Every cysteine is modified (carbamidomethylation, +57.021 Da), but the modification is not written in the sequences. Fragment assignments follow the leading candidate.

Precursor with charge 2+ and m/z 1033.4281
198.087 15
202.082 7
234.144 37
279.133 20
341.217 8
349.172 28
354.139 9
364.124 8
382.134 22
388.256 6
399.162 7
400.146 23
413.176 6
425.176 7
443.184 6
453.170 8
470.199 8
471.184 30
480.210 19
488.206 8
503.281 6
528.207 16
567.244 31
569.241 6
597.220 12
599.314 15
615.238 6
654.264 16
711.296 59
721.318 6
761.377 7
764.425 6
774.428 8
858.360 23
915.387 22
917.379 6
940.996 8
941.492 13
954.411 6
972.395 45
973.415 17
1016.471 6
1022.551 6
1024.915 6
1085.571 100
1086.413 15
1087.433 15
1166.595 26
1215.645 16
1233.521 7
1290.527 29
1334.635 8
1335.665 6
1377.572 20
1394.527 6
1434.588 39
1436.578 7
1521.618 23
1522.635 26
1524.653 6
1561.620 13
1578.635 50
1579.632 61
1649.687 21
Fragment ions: 234.144 = y2 +SK | 349.172 = y3 +D | 480.210 = y4 +M | 567.244 = y5 +S | 654.264 = y6 +S | 711.296 = y7 +G | 858.360 = y8 +F | 915.387 = y9 +G | 972.395 = y10 +G | 1233.521 = y12 +FN | 1290.527 = y13 +G | 1377.572 = y14 +S | 1434.588 = y15 +G | 1521.618 = y16 +S | 1578.635 = y17 +G | 1649.687 = y18 +A | 488.206 = b6 | 954.411 = y10-H2O | 1561.620 = y17-NH3 | 917.379 = y20-NH3²⁺ | 198.087 = b3-H2O | 399.162 = b5-H2O | 400.146 = b5-NH3 | 470.199 = b6-H2O | 471.184 = b6-NH3 | 528.207 = b7-NH3 | 615.238 = b8-NH3 | 1024.915 = precursor-NH3²⁺ | 202.082 = internal SN | 1522.635 = y16 M+1 | 1579.632 = y17 M+1
Best candidate: GSASNAGSGSGFNGGFGSSMDSK (0.99)
Molecular formula: C82H124N26O35S
Theoretical neutral mass: 2064.8443 Da
Source protein: TAR DNA-binding protein 43 (TARDBP, Q13148)
Location: 386-408
Neutral mass: 2064.842 Da
Stretches of unproven order: G1-N5, F12-N13, S22-K23

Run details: Sample species: Homo sapiens. The sample: strain: K562; treatment: none (nuclear proteome); extract: nuclear extract, FASP digest; method: label-free, UPS2 spike-in. Fragment ions were generated by HCD.